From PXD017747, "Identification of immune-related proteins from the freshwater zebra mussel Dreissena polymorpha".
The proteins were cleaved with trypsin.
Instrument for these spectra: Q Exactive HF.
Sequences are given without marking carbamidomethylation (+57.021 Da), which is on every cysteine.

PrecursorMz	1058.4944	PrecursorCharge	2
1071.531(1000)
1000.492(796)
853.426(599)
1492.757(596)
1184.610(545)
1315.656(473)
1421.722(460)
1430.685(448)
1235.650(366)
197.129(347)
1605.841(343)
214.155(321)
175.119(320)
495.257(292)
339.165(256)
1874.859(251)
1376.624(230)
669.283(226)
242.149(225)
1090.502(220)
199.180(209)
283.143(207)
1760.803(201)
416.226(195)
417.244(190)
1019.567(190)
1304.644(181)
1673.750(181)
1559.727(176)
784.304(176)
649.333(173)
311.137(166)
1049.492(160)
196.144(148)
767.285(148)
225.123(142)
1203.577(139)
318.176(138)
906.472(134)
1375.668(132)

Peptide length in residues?
It contains 18 residues.

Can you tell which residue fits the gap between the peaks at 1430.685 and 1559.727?
The step is 129.042; glutamate (E) has residue mass 129.043 and matches it.

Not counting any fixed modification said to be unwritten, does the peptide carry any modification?
No, there is none to report.

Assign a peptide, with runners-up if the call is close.
QLNSNEDMLAFGFMTLER
Reliability: firm, 99%
Alternative assignments: -

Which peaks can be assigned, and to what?
1071.531 (y9) | 1000.492 (y8) | 853.426 (y7) | 1184.610 (y10) | 1315.656 (y11) | 1430.685 (y12) | 214.155 (a2) | 175.119 (y1) | 339.165 (b3-NH3) | 1874.859 (y16) | 669.283 (b6-NH3) | 242.149 (b2) | 1760.803 (y15) | 417.244 (y3) | 1673.750 (y14) | 1559.727 (y13) | 784.304 (b7-NH3) | 649.333 (y5) | 1049.492 (precursor-H2O^2+) | 225.123 (b2-NH3)
Likely interfering peptide: QLGNVIAWTDISGNVFGAVR, 2+, precursor 1059.06. Ions: 1019.567 (y10) | 1421.722 (y13) | 1492.757 (y14) | 1605.841 (y15)